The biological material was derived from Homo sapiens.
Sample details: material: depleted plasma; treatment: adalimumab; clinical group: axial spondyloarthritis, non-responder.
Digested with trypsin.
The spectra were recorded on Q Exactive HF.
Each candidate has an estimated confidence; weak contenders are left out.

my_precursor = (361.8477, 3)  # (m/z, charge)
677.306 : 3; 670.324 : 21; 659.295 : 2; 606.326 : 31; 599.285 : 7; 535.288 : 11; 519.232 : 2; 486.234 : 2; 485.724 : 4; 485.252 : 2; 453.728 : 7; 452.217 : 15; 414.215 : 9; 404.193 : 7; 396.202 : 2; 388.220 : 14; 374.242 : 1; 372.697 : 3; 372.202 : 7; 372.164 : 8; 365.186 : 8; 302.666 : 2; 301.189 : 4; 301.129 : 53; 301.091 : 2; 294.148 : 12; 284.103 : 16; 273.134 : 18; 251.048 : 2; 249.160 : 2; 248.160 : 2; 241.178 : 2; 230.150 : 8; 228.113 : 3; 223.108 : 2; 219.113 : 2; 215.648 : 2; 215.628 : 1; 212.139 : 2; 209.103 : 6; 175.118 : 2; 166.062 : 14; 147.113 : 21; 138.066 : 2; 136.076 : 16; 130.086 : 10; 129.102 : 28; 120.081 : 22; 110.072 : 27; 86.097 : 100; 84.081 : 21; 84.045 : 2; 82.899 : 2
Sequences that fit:
  LYHAFSAM[+15.9949]K, 99%
Molecular formula: C50H74N12O13S
Calculated monoisotopic mass: 1082.5219 Da
Matched intensity: 85%
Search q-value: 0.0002
Protein match: Plasma protease C1 inhibitor (SERPING1, P05155)
Protein's organism: Homo sapiens
Fragment matches:
mz,ion
84.081,immonium K-NH3
86.097,immonium L/I
110.072,immonium H
120.081,immonium F
129.102,y1-H2O
130.086,y1-NH3
136.076,immonium Y
147.113,y1
209.103,int HA
219.113,int AF
230.150,y2-CH4SO
249.160,a2
273.134,int YH-CO
294.148,y2
301.129,int YH
301.189,y3-CH4SO
365.186,y3
388.220,y4-CH4SO
396.202,b3-H2O
404.193,y7++
414.215,b3
452.217,y4
453.728,y8-CH4SO++
485.252,b4
485.724,y8++
519.232,int YHAF
535.288,y5-CH4SO
599.285,y5
606.326,y6-CH4SO
670.324,y6